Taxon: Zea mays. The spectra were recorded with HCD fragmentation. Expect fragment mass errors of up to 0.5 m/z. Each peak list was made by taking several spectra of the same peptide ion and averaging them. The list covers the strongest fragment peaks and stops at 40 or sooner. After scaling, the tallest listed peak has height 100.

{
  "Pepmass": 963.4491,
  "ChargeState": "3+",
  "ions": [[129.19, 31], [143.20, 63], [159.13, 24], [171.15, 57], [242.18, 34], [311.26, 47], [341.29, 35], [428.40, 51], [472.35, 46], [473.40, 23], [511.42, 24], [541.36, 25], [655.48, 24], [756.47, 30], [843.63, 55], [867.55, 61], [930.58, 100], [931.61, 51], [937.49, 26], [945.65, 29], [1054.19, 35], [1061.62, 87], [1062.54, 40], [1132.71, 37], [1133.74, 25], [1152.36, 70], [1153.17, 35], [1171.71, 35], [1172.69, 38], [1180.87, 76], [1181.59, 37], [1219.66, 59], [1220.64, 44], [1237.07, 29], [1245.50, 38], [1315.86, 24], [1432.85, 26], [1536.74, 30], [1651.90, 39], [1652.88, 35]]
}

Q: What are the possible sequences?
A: GLASAEGPVNNNIDSTESAMSSTNLSHGK
Confidence in the match: 99%

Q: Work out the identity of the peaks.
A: 129.19 (y1-18), 143.20 (a2), 171.15 (b2), 242.18 (b3), 311.26 (b4-18), 341.29 (y3), 428.40 (y4), 511.42 (b6-18), 541.36 (y5), 655.48 (y6), 756.47 (y7), 843.63 (y8), 930.58 (y9), 931.61 (y9+i), 1054.19 (y20^2), 1061.62 (y10), 1062.54 (y10+i), 1132.71 (y11), 1133.74 (y11+i), 1152.36 (y22^2), 1180.87 (y23^2), 1219.66 (y12), 1220.64 (y12+i), 1245.50 (y24^2), 1432.85 (y14-17), 1536.74 (y15), 1651.90 (y16), 1652.88 (y16+i)

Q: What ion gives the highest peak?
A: The identity of the m/z 930.58 peak is y9: the last 9 residues (SSTNLSHGK), charge 1+.

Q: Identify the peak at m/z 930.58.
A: m/z 930.58 = y9; the last 9 residues (SSTNLSHGK), charge 1+.

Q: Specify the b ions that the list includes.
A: b2 and b3.

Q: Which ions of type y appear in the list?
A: y3, y4, y5, y6, y7, y8, y9, y10, y11, y12, y15, y16, y20, y22, y23 and y24.